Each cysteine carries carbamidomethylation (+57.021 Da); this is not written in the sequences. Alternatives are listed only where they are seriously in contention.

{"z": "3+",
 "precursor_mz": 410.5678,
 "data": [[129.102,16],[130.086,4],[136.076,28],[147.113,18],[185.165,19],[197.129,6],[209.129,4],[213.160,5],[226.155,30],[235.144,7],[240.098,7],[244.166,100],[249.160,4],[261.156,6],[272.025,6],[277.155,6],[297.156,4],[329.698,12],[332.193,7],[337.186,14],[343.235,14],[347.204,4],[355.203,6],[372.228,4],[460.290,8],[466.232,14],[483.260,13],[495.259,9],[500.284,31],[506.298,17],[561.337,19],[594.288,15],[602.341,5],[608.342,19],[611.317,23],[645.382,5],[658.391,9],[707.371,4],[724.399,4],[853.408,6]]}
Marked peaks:
- y1, 147.113
- y2, 244.166
- y3, 343.235
- y4, 506.298
- b2, 226.155
- b3, 355.203
- b4, 483.260
- b5, 611.317
- b6, 724.399
- y1-H2O, 129.102
- y1-NH3, 130.086
- b2-NH3, 209.129
- b3-H2O, 337.186
- b4-NH3, 466.232
- b5-NH3, 594.288
- b5-H2O(2+), 297.156
- b6-NH3, 707.371
- internal-VP, 197.129
- internal-LY-CO, 249.160
- internal-LY, 277.155
- immonium Y, 136.076
Rank 1: KPEQQLYVPK
Posterior probability: 0.99
Calculated mass: 1228.6816 Da
Precursor error: -0.0 ppm
Matched intensity: 65%
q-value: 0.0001
Protein match: Telomerase-binding protein EST1A isoform X1 (LOC113506987, A0A7E5WZL5)
Position in protein: 76-85

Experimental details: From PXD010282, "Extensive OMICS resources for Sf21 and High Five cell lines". The study covers Spodoptera frugiperda and Trichoplusia ni. Experimental condition: strain: High Five; material: cells; extract: tryptic peptides, high pH reversed-phase prefractionated; method: MaxQuant Andromeda peak list, HCD FTMS. Digestion was done with trypsin. Fragment m/z values are singly charged equivalents where a charge could be assigned, and as recorded otherwise.